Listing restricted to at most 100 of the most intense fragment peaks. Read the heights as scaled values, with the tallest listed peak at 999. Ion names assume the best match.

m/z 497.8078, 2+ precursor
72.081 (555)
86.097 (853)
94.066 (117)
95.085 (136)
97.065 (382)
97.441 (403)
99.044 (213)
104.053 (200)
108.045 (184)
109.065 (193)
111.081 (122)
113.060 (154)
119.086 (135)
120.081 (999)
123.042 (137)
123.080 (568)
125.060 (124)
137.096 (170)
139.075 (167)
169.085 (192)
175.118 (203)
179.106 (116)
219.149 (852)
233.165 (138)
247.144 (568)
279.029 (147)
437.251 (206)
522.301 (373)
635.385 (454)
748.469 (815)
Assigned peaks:
| m/z | ion |
|---|---|
| 72.081 | imm. V |
| 86.097 | imm. L/I |
| 120.081 | imm. F |
| 175.118 | y1 |
| 219.149 | a2 |
| 247.144 | b2 |
| 522.301 | y4 |
| 635.385 | y5 |
| 748.469 | y6 |
Best match: VFLLSFIR
Match confidence: confident, 99%
Next best: nothing close
Modifications: none | Elemental formula: C50H79N11O10 | Error: -0.1 ppm | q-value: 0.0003 | Species: Mus musculus | Measured neutral mass: 993.601 Da | Residues whose order the peaks leave open: V1-F2, S5-I7

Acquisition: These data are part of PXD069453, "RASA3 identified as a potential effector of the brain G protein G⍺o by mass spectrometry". The sample analysed here came from Mus musculus. Recorded for this sample: material: whole brain lysate immunoprecipitate; treatment: anti-Gαo IP, GDP; dose: 100 µM nucleotide; extract: gel plug in-gel tryptic digest. Digestion of the proteins employed trypsin. Instrument of acquisition: Q Exactive Plus.